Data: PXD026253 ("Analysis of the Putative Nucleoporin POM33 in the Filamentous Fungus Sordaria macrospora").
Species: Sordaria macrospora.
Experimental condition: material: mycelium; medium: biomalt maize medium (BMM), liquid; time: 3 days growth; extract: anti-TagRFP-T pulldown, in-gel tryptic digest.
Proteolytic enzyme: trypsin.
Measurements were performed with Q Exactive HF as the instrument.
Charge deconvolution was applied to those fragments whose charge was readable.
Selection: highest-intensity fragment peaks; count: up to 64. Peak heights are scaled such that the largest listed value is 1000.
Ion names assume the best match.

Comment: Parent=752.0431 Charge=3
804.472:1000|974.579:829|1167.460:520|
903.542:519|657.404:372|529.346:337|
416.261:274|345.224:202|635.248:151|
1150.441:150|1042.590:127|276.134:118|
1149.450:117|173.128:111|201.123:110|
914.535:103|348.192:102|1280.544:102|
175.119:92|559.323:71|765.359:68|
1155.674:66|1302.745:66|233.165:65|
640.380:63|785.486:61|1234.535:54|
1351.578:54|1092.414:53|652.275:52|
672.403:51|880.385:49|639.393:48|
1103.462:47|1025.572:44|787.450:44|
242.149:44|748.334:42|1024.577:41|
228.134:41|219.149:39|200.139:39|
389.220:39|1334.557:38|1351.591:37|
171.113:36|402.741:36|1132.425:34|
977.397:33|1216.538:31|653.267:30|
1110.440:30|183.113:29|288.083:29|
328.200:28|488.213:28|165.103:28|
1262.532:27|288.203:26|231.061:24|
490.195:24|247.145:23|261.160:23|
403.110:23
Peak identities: y1 175.12, y2 288.20, y3 345.22, y4 416.26, y5 529.35, y6 657.40, y7 804.47, y7++ 402.74, y8 903.54, y9 974.58, b2 228.13, b5 652.28, b6 765.36, b7 880.39, b9 1110.44, b10 1167.46, b11 1280.54, b12 1351.58, y3-NH3 328.20, y6-NH3 640.38, y7-NH3 787.45, b4-NH3 488.21, b5-NH3 635.25, b6-NH3 748.33, b8-H2O 977.40, b10-CH4SO 1103.46, b10-H2O 1149.45, b10-NH3 1150.44, b11-H2O 1262.53, b12-NH3 1334.56, a2 200.14, int(GI) 171.11, int(VF-CO) 219.15, int(DD) 231.06, int(QL) 242.15, int(VF) 247.15, int(FQ) 276.13, int(DDG) 288.08, int(FQL) 389.22, int(DDDG) 403.11, int(NM[+15.9949]LD) 490.20
Best hit: QVYNM[+15.9949]LDDDGIAVFQLAGLR (0.99)
Mods: oxidation on M5 | Precursor mass error: -1.1 ppm | Matched intensity: 81% | Order not fixed by the main ion series: Q1-V2, Y3-M5